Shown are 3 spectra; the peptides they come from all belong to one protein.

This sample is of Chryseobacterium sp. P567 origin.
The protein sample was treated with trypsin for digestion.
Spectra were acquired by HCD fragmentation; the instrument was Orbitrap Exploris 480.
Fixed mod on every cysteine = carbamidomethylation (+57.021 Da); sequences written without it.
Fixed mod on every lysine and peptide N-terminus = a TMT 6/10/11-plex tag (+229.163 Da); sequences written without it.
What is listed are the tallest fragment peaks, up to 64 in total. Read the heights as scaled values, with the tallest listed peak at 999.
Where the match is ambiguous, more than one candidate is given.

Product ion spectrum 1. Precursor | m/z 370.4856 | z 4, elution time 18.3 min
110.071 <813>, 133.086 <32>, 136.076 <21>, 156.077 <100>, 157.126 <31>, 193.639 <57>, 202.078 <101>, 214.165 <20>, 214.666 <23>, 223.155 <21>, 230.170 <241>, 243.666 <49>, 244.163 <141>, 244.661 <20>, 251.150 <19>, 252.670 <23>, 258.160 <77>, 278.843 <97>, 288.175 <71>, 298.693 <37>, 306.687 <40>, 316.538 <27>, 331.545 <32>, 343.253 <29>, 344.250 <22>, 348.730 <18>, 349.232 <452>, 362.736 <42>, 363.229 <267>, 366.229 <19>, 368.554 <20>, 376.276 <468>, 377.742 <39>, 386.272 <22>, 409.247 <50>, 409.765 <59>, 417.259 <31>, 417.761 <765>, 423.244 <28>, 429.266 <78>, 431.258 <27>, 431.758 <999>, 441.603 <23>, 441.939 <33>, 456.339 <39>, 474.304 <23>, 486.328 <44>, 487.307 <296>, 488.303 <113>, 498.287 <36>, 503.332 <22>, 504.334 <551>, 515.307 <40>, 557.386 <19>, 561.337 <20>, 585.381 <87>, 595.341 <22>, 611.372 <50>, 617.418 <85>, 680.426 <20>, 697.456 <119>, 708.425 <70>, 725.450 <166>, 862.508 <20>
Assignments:
376.28 → y1
504.33 → y2
252.67 → y2^2+
617.42 → y3
377.74 → y4^2+
386.27 → b1
193.64 → b1^2+
258.16 → b2^2+
306.69 → b3^2+
725.45 → b4
363.23 → b4^2+
862.51 → b5
431.76 → b5^2+
288.18 → b5^3+
488.30 → b6^2+
368.55 → b7^3+
486.33 → y2-H2O
487.31 → y2-NH3
498.29 → b2-NH3
595.34 → b3-NH3
708.43 → b4-NH3
423.24 → b5-NH3^2+
697.46 → a4
366.23 → parent-NH3^4+
223.16 → internal IH-CO
251.15 → internal IH
110.07 → imm H
230.17 → tag ion
Putative IDs:
  REPIHIQK [very high]

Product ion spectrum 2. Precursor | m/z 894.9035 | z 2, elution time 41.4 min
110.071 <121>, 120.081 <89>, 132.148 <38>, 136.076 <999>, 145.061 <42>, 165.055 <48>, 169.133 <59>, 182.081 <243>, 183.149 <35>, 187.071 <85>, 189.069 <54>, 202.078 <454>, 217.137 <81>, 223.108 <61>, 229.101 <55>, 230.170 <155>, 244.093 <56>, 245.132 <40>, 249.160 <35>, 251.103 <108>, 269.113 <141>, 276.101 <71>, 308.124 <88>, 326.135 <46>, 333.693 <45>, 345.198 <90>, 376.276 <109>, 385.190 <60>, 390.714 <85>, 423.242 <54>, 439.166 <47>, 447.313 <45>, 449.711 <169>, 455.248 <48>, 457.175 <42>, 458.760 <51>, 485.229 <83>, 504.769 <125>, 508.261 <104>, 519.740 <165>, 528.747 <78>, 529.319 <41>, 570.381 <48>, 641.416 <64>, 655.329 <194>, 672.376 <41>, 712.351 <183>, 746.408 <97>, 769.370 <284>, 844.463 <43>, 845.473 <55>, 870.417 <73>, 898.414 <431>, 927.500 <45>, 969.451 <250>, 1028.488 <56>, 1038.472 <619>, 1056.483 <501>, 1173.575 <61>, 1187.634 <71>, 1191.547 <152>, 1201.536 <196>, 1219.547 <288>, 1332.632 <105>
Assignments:
182.08 → y1
269.11 → y2
326.14 → y3
457.18 → y4
345.20 → b1
508.26 → b2
655.33 → b3
712.35 → b4
769.37 → b5
898.41 → b6
969.45 → b7
1056.48 → b8
1219.55 → b9
1332.63 → b10
251.10 → y2-H2O
308.12 → y3-H2O
439.17 → y4-H2O
1038.47 → b8-H2O
1201.54 → b9-H2O
870.42 → a6
1028.49 → a8
1191.55 → a9
145.06 → internal GS
187.07 → internal GE
189.07 → internal MG
217.14 → internal LM-CO
244.09 → internal GGE
245.13 → internal LM
276.10 → internal MGS
120.08 → imm F
136.08 → imm Y
230.17 → tag ion
Putative IDs:
  DYFGGEASYLMGSY [very high]

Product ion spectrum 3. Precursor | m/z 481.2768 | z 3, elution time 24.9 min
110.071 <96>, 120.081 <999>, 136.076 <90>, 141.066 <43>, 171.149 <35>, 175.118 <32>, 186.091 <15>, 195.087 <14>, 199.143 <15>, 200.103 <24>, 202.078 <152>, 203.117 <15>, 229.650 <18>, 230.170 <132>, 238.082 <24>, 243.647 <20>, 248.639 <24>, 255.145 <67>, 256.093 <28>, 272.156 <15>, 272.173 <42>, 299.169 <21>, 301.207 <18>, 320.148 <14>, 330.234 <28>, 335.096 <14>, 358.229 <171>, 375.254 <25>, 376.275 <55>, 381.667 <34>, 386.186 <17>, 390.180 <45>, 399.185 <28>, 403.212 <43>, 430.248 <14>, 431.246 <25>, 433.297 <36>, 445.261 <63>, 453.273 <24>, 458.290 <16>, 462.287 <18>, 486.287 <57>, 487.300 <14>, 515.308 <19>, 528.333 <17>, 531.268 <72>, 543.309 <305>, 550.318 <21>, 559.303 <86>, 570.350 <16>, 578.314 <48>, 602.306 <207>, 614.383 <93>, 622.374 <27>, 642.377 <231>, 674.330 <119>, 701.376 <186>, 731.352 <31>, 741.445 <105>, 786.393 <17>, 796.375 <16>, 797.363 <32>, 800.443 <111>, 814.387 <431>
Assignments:
175.12 → y1
272.17 → y2
403.21 → y3
531.27 → y4
602.31 → y5
701.38 → y6
800.44 → y7
301.21 → b1
358.23 → b2
486.29 → b3
543.31 → b4
642.38 → b5
741.45 → b6
255.15 → y2-NH3
386.19 → y3-NH3
330.23 → a2
458.29 → a3
614.38 → a5
299.17 → internal VAQ
230.17 → tag ion
Putative IDs:
  AGQGVVVAQMPR [very high]

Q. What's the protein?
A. TonB-dependent siderophore receptor (EU348_10515, A0A411DMP3, Chryseobacterium indologenes).

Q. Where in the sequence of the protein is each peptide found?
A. REPIHIQK (85-92), DYFGGEASYLMGSY (250-263), AGQGVVVAQMPR (801-812).

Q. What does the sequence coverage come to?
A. Coverage by residue: 34 of 822 (4%).